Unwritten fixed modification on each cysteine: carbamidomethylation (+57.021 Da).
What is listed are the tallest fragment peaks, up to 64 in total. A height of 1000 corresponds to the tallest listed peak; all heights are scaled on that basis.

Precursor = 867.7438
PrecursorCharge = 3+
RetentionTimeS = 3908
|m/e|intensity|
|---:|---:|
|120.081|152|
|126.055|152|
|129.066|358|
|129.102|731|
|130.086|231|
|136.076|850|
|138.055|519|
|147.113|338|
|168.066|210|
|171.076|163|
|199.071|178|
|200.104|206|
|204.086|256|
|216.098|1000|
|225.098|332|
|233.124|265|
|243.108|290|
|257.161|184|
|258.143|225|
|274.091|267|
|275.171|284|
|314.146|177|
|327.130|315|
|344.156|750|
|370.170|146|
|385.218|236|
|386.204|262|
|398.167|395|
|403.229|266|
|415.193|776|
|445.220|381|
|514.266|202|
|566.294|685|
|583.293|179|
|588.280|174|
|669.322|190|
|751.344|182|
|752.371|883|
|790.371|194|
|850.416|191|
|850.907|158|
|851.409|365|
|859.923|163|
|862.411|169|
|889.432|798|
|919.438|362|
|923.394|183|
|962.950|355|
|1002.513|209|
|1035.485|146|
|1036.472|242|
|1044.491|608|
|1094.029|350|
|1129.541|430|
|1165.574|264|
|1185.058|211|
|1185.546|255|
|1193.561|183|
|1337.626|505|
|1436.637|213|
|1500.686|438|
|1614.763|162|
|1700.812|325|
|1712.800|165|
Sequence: TNQAVYSHSLYGDYLHWYQQK (confident)
Chemical formula: C120H165N31O35
Monoisotopic mass: 2600.2084 Da
Precursor mass error: +0.4 ppm
Share of listed intensity explained: 77%
Neutral mass: 2600.210 Da
Stretches of unproven order: T1-N2, S9-L10, G12-D13
Annotated peaks: 147.113 = y1 | 275.171 = y2 | 403.229 = y3 | 566.294 = y4 | 752.371 = y5 | 889.432 = y6 | 445.220 = y6^2+ | 1002.513 = y7 | 1165.574 = y8 | 583.293 = y8^2+ | 1337.626 = y10 | 669.322 = y10^2+ | 1500.686 = y11 | 1700.812 = y13 | 850.907 = y13^2+ | 919.438 = y14^2+ | 962.950 = y15^2+ | 1044.491 = y16^2+ | 1094.029 = y17^2+ | 1129.541 = y18^2+ | 1193.561 = y19^2+ | 216.098 = b2 | 344.156 = b3 | 415.193 = b4 | 514.266 = b5 | 1436.637 = b13 | 1712.800 = b15 | 129.102 = y1-H2O | 130.086 = y1-NH3 | 257.161 = y2-H2O | 258.143 = y2-NH3 | 385.218 = y3-H2O | 386.204 = y3-NH3 | 1035.485 = y16-H2O^2+ | 1185.058 = y19-NH3^2+ | 199.071 = b2-NH3 | 327.130 = b3-NH3 | 398.167 = b4-NH3 | 200.104 = internal QA | 225.098 = internal SH | 243.108 = internal NQ | 314.146 = internal NQA | 136.076 = immonium Y

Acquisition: In terms of species, the sample is from Dicentrarchus labrax. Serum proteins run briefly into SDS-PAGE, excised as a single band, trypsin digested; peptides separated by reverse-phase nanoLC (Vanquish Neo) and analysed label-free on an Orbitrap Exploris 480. Sample details: material: blood serum. The digest was prepared with trypsin. MS instrument: Orbitrap Exploris 480.